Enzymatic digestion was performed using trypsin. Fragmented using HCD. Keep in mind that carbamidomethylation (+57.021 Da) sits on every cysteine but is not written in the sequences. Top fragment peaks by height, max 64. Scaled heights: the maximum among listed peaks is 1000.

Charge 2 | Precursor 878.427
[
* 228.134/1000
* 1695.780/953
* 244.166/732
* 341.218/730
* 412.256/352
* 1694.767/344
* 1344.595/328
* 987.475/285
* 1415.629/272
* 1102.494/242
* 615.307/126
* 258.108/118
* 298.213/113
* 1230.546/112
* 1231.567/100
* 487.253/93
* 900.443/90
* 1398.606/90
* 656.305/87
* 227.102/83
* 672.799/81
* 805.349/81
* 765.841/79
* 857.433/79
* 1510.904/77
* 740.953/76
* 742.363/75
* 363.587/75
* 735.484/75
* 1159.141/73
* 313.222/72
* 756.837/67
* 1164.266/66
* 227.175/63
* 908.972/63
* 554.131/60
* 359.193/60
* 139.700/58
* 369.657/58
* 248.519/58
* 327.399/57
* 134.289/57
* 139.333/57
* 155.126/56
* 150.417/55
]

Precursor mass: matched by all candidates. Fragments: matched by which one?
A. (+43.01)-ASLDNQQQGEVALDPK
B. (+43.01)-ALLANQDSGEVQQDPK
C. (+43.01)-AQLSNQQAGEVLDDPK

(B)
Ion matches (b and y): 2 for A, 14 for B and 2 for C.

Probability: 99%
Peak labels: 244.166 y2, 359.193 y3, 487.253 y4, 615.307 y5, 900.443 y8, 987.475 y9, 1102.494 y10, 1230.546 y11, 1344.595 y12, 672.799 y12++, 1415.629 y13, 228.134 b2, 341.218 b3, 412.256 b4, 1398.606 y13-NH3, 313.222 a3, 227.175 internal-LL, 298.213 internal-LLA